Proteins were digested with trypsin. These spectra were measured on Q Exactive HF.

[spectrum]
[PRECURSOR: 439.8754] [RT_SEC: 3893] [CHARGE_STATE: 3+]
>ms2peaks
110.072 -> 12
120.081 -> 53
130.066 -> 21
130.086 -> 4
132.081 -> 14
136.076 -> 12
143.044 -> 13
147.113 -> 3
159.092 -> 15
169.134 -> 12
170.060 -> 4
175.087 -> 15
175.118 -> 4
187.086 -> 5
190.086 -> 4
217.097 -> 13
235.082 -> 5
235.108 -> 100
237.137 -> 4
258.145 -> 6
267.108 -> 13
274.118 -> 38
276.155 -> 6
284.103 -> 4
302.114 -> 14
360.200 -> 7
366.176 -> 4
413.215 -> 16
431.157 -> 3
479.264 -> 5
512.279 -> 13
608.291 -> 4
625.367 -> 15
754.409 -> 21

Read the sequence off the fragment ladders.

Precursor neutral mass is 1316.604 Da (m/z 439.8754, charge state 3+).

Series: y; read from: C-terminus; start: water plus a proton (19.018):
y1 147.113: +128.095 = K
y2 276.155: +129.042 = E
y3 413.215: +137.060 = H
y4 512.279: +99.064 = V
y5 625.367: +113.088 = L/I
y6 754.409: +129.042 = E
Going from the last y ion to the whole peptide (MH+): 563.20 = unidentified residues

From these steps alone: {563.20}ELVHEK. I and L are not distinguished.

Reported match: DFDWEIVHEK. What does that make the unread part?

The gap of 563.20 is DFDW, calculated 563.202.
Whole peptide: calculated 1316.604 Da, measured 1316.604.

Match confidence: 0.99
What each peak is: {"Imm-H": 110.072, "Imm-F": 120.081, "y2-NH3^2": 130.066, "y1-NH3": 130.086, "y1": 147.113, "Imm-W": 159.092, "a2": 235.108, "internal VH": 237.137, "y2-H2O": 258.145, "internal HE": 267.108, "internal DW-CO": 274.118, "y2": 276.155, "internal DW": 302.114, "internal VHE": 366.176, "y3": 413.215, "internal DWE": 431.157, "internal EIVH": 479.264, "y4": 512.279, "y5": 625.367, "y6": 754.409}